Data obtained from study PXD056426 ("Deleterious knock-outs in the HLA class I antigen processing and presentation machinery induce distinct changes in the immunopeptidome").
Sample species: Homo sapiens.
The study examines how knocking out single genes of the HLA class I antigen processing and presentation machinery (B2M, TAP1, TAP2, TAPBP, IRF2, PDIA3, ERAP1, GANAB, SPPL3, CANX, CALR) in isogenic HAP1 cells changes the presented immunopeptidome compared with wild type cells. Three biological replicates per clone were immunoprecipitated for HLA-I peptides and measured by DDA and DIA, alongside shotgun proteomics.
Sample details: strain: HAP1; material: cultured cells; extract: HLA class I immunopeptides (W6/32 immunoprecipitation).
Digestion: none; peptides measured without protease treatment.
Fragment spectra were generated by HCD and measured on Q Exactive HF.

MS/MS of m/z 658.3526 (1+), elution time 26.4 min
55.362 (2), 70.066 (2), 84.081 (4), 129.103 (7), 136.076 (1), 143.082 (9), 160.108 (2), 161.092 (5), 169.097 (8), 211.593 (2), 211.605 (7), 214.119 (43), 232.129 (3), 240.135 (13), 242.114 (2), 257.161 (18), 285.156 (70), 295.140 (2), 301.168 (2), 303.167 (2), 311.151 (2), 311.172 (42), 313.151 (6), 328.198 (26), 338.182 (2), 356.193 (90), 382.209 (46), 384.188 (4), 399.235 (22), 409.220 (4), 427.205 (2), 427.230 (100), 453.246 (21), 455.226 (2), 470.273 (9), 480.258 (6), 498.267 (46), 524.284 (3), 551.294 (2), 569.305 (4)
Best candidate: AAAAAAAAA (confidence 80%); NVAAAAAA (confidence 15%)
Neutral mass: 657.345 Da
Fragment ions, assuming the first:
55.362 2 ?
70.066 2 ?
84.081 4 ?
129.103 7 ?
136.076 1 ?
143.082 9 b2
160.108 2 ?
161.092 5 y2
169.097 8 ?
211.593 2 ?
211.605 7 ?
214.119 43 b3
232.129 3 y3
240.135 13 ?
242.114 2 ?
257.161 18 a4
285.156 70 b4
295.140 2 ?
301.168 2 ?
303.167 2 y4
311.151 2 ?
311.172 42 ?
313.151 6 ?
328.198 26 a5
338.182 2 b5-H2O
356.193 90 b5
382.209 46 ?
384.188 4 ?
399.235 22 a6
409.220 4 b6-H2O
427.205 2 ?
427.230 100 b6
453.246 21 ?
455.226 2 ?
470.273 9 a7
480.258 6 b7-H2O
498.267 46 b7
524.284 3 ?
551.294 2 b8-H2O
569.305 4 b8